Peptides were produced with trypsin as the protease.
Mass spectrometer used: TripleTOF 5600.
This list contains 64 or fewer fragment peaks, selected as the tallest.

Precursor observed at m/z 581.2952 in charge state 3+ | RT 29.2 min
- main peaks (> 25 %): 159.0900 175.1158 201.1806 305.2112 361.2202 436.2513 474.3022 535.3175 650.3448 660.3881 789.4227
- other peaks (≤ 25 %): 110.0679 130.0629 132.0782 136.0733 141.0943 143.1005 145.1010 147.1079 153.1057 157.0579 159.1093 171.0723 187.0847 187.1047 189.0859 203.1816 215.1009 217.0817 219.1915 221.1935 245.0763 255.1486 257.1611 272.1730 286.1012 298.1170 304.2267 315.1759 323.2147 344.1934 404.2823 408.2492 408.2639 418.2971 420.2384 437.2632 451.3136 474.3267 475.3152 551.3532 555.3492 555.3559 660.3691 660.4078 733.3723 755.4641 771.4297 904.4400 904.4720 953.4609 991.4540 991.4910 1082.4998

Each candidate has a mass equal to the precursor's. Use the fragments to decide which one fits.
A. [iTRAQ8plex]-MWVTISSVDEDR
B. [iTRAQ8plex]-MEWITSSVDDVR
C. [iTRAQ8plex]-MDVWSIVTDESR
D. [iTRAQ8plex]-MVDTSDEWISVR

D

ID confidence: very strong
Marked peaks: 436.2513 b1 | 159.0900 W immonium | 474.3022 y4 | 650.3448 b3 | 361.2202 y3 | 175.1158 y1 | 660.3881 y5 | 789.4227 y6 | 305.2112 intact tag | 535.3175 b2 | 904.4400 y7 | 344.1934 y3-17 | 408.2639 a1 | 771.4297 y6-18 | 257.1611 y2-17 | 953.4609 b6 | 991.4910 y8 | 189.0859 TS internal | 217.0817 DT internal | 245.0763 DE internal | 733.3723 b4-18 | 215.1009 VD internal | 1082.4998 b7